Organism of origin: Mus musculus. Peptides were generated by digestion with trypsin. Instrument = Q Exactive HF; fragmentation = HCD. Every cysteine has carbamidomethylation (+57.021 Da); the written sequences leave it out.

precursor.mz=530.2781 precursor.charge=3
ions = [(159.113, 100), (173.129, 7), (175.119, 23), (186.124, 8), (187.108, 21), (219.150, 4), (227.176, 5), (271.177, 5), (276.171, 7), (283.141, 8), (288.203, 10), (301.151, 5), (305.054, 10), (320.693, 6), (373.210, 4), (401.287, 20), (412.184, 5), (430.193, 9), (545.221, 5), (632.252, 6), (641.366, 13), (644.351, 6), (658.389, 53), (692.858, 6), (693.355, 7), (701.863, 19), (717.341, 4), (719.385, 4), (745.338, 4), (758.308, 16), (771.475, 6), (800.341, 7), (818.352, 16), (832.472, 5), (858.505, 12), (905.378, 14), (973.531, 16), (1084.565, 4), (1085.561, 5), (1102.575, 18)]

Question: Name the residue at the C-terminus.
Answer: That is arginine (R).

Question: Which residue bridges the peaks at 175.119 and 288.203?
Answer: Subtraction gives 113.084, which matches the residue mass of leucine or isoleucine (L/I) (113.084).

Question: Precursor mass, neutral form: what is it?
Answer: Take the m/z, subtract 1.00728, multiply what remains by 3, and you get 1587.812 Da.

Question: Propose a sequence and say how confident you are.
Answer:
1. SVDGKEDSIQELLR (99%)

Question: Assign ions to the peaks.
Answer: 159.113 a2; 175.119 y1; 186.124 int. GK; 187.108 b2; 227.176 int. LL; 271.177 y2-17; 288.203 y2; 301.151 int. DGK; 320.693 y5-18^2; 401.287 y3; 430.193 int. DGKE; 641.366 y5-17; 644.351 y11^2; 658.389 y5; 692.858 y12-18^2; 693.355 y12-17^2; 701.863 y12^2; 771.475 y6; 800.341 b8-18; 818.352 b8; 858.505 y7; 973.531 y8; 1084.565 y9-18; 1085.561 y9-18+i; 1102.575 y9